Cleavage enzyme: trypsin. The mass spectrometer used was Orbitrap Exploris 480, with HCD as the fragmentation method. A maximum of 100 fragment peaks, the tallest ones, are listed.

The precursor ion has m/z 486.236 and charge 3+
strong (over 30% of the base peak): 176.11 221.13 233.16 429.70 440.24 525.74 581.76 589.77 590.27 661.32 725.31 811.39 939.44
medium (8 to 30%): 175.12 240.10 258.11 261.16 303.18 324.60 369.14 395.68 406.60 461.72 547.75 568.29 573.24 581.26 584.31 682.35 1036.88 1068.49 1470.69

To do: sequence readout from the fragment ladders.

The uncharged mass of the precursor at m/z 486.236 (3+) is 1455.686 Da.

Series: y; read from: C-terminus; start: water plus a proton (19.018):
y1 175.12: +156.10 = R
y2 303.18: +128.06 = Q
y3 440.24: +137.06 = H
y4 568.29: +128.05 = Q
y5 682.35: +114.06 = N
y6 811.39: +129.04 = E
y7 939.44: +128.05 = Q
y8 1068.49: +129.05 = E
Remaining mass between the last y ion and MH+: 388.20 = residues not identified by this step

That gives [388.20]EQENQHQR; these steps do not settle the rest.

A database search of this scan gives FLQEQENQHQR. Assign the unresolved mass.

- FLQ: calculated 388.211, observed 388.20
Peptide mass: 1455.685 Da (calculated).

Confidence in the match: firm, 99%
Peak labels: 175.12 (y1); 233.16 (a2); 240.10 (int. QE-H2O); 258.11 (int. QE); 261.16 (b2); 303.18 (y2); 440.24 (y3); 461.72 (y7-NH3^2+); 525.74 (y8-H2O^2+); 568.29 (y4); 589.77 (y9-H2O^2+); 590.27 (y9-NH3^2+); 682.35 (y5); 811.39 (y6); 939.44 (y7); 1068.49 (y8)